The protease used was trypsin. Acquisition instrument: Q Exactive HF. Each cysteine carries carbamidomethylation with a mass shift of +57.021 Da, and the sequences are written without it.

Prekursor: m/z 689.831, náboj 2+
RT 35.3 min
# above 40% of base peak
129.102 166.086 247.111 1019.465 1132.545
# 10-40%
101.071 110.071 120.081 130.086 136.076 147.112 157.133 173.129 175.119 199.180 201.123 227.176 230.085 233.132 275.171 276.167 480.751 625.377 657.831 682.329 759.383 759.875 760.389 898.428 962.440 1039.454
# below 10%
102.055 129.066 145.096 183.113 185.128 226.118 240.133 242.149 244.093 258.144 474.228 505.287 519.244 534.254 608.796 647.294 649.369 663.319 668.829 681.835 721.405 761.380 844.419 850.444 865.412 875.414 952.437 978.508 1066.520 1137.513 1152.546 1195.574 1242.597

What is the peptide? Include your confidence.
VM[Oxidation]IGSDLQDEQK
Match confidence: 99%

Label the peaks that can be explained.
b2 (247.111), y1-18 (129.102), y10 (1132.545), y9 (1019.465), y1 (147.112), y6 (760.389), precursor-64^2 (657.831), immonium Q (101.071), y8 (962.440), y1-17 (130.086), y2 (275.171), b2-64 (183.113), y4 (519.244), immonium E (102.055), y2-17 (258.144), y7 (875.414), y5 (647.294)